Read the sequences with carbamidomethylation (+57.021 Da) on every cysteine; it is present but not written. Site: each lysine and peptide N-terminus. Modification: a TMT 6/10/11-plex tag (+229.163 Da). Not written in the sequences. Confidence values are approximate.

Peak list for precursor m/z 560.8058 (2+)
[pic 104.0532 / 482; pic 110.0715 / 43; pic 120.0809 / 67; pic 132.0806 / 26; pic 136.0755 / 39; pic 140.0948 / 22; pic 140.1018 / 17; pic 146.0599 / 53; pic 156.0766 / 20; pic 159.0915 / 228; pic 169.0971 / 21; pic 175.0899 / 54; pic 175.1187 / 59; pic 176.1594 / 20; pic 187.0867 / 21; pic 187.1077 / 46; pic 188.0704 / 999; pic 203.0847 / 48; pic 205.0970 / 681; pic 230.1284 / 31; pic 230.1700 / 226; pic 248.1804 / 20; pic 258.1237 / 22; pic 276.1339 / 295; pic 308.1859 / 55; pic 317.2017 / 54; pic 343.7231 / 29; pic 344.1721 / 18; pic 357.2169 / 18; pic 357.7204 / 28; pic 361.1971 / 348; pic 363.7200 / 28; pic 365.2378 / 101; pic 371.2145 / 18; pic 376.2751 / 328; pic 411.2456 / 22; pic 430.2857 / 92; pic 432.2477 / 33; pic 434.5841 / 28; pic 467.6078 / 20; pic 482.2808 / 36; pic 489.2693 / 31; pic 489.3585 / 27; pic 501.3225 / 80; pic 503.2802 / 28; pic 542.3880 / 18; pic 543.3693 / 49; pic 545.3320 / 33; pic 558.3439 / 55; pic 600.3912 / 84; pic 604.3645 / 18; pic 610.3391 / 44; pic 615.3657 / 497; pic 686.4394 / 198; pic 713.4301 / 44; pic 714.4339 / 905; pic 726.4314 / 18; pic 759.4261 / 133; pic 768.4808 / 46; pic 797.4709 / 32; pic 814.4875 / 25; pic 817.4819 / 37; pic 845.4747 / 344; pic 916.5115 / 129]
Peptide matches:
1. SLAGGVMAW - 99%
Mods: only the fixed ones; Monoisotopic mass: 1119.5950 Da; Bond coverage: 8 of 8; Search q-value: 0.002; Neutral mass: 1119.597 Da; Cleavage: one end was not made by the enzyme; Order taken from the database: none
Peaks accounted for: 714.4339 = b6; 205.0970 = y1; 615.3657 = b5; 104.0532 = imm M; 845.4747 = b7; 276.1339 = y2; 159.0915 = imm W; 230.1700 = whole tag; 686.4394 = a6; 916.5115 = b8; 430.2857 = b2; 501.3225 = b3; 558.3439 = b4; 175.0899 = internal MA-CO; 317.2017 = b1; 203.0847 = internal MA; 817.4819 = a7; 258.1237 = y2-H2O; 187.0867 = y1-H2O

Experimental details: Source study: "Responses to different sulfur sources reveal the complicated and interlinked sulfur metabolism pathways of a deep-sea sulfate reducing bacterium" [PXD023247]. Sample: Oceanidesulfovibrio marinus. Sample details: run type: fraction series; strain: CS1; material: cells. The enzyme used for digestion was trypsin. MS/MS on Q Exactive Plus, fragmentation by HCD.